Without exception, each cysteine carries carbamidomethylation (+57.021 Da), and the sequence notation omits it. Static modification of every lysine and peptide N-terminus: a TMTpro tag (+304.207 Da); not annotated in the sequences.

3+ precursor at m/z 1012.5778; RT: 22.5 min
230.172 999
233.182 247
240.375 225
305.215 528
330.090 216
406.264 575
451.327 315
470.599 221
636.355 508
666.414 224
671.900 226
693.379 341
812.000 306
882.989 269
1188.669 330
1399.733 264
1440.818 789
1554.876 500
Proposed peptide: TTEGPSATKPDDKEQSK
Probability correct: 90%
Other candidates: -
Modifications: only the fixed ones; Error: +6.2 ppm; Intensity explained: 45%; Backbone bonds with an ion: 7 of 16; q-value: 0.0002; Protein: Microtubule-associated protein 6 (Map6, Q7TSJ2); Species: Mus musculus; Neutral mass: 3034.712 Da
Annotation:
230.172 999 unassigned
233.182 247 unassigned
240.375 225 unassigned
305.215 528 cleaved tag
330.090 216 unassigned
406.264 575 b1
451.327 315 y1
470.599 221 unassigned
636.355 508 b3
666.414 224 y3
671.900 226 y6 2+
693.379 341 b4
812.000 306 unassigned
882.989 269 unassigned
1188.669 330 unassigned
1399.733 264 unassigned
1440.818 789 unassigned
1554.876 500 y8

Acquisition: The analysed material came from Mus musculus. Conditions of this sample: material: medial prefrontal cortex. Protease for the digest: trypsin. The spectra were recorded on Orbitrap Fusion Lumos.